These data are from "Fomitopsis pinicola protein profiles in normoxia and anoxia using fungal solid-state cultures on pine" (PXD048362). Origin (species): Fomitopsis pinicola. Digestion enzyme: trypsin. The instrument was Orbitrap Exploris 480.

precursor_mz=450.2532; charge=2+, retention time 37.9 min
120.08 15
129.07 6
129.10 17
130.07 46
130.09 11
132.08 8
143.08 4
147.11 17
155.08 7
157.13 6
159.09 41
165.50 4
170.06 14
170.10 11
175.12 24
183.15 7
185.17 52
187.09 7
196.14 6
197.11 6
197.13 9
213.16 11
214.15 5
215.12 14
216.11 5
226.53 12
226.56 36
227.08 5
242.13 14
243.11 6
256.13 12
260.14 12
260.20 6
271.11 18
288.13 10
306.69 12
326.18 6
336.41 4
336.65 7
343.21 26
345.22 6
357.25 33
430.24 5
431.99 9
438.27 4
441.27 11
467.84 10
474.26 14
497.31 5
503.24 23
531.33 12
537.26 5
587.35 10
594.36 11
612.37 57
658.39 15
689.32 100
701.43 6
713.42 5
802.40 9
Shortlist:
1) WTPGTPLK (prob. 99%)
Mods: none
Elemental formula: C43H66N10O11
Calculated monoisotopic mass: 898.4913 Da
Explained intensity: 28%
Bond coverage: 5 of 7
Source protein: ubiquitinyl hydrolase 1 (FOMPIDRAFT_1021193, S8G7M1)
Location: 728-735
Residues whose order the peaks leave open: P3-T5
Annotated peaks: 147.11: y1; 260.20: y2; 357.25: y3; 612.37: y6; 306.69: y6^2; 713.42: y7; 288.13: b2; 129.10: y1-H2O; 130.09: y1-NH3; 497.31: y5-H2O; 594.36: y6-H2O; 260.14: a2; 256.13: int. TPG; 159.09: imm(W)
Probable co-eluting peptide: VIWC(cam)PAR, 2+, precursor 451.24. Ions: 175.12: y1; 213.16: b2; 343.21: y3; 503.24: y4; 689.32: y5; 802.40: y6